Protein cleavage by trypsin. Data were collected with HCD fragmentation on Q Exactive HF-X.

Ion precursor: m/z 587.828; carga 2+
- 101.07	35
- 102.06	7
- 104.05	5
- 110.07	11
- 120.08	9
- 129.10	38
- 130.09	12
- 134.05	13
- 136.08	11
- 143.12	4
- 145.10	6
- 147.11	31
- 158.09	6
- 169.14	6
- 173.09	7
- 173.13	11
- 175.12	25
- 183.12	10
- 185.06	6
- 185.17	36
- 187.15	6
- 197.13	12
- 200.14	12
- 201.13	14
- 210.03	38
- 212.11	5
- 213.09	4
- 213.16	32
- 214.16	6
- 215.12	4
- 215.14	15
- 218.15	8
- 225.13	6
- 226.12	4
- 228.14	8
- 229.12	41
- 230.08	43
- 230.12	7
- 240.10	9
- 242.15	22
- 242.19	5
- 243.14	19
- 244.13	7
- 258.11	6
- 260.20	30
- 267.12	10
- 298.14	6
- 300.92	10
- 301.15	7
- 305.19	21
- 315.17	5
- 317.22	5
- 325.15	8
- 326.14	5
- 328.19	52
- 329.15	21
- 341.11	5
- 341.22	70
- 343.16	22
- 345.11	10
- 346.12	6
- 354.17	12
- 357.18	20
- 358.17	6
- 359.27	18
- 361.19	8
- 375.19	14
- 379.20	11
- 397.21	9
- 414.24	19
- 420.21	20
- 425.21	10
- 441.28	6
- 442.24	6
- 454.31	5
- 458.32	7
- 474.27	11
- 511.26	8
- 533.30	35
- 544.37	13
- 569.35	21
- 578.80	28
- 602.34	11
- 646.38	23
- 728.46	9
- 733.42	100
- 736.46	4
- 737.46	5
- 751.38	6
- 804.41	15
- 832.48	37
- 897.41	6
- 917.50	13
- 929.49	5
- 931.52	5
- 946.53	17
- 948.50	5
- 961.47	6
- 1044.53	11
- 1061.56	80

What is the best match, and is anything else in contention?
IN[Deamidated]NVSIIDSAK, firm, 99%

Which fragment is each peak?
y1 (147.11) | y2 (218.15) | y3 (305.19) | y4 (420.21) | y5 (533.30) | y6 (646.38) | y7 (733.42) | y8 (832.48) | y9 (946.53) | y10 (1061.56) | b2 (229.12) | b3 (343.16) | b4 (442.24) | y1-H2O (129.10) | y1-NH3 (130.09) | y2-H2O (200.14) | y10-NH3 (1044.53) | b3-H2O (325.15) | b3-NH3 (326.14) | b4-NH3 (425.21) | b5-H2O (511.26) | a2 (201.13) | a3 (315.17) | a4 (414.24) | internal NVS (301.15) | internal N[Deamidated]NV (329.15)